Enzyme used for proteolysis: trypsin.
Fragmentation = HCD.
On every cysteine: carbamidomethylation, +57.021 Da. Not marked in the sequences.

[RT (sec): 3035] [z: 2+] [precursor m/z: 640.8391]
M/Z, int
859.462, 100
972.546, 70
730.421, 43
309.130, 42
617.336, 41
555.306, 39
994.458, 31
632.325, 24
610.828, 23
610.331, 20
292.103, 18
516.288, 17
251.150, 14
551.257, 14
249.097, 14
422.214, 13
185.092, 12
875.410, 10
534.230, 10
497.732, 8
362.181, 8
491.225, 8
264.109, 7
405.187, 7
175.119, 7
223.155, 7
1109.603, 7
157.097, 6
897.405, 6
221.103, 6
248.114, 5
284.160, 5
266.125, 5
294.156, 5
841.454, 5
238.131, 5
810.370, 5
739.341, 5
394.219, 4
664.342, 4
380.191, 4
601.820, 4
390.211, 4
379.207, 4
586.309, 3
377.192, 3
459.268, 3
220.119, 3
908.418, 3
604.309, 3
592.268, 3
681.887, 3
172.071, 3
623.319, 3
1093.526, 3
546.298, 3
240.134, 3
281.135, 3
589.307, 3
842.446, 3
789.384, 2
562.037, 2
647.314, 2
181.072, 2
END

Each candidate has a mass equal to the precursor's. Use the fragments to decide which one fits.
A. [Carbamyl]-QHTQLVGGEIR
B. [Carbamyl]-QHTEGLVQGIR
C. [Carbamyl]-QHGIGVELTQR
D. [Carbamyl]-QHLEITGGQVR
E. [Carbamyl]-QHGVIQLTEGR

The answer is [Carbamyl]-QHLEITGGQVR, option D.

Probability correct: 0.99
Matched peaks: 172.07 (b1) | 175.12 (y1) | 223.16 (int. HL-CO) | 251.15 (int. HL) | 281.14 (a2) | 292.10 (b2-NH3) | 309.13 (b2) | 362.18 (int. HLE-H2O) | 380.19 (int. HLE) | 394.22 (a3) | 405.19 (b3-NH3) | 422.21 (b3) | 459.27 (y4) | 516.29 (y5) | 534.23 (b4-NH3) | 546.30 (y10-H2O++) | 551.26 (b4) | 555.31 (y10++) | 617.34 (y6) | 632.33 (p-NH3++) | 647.31 (b5-NH3) | 664.34 (b5) | 730.42 (y7) | 841.45 (y8-H2O) | 859.46 (y8) | 972.55 (y9) | 1109.60 (y10)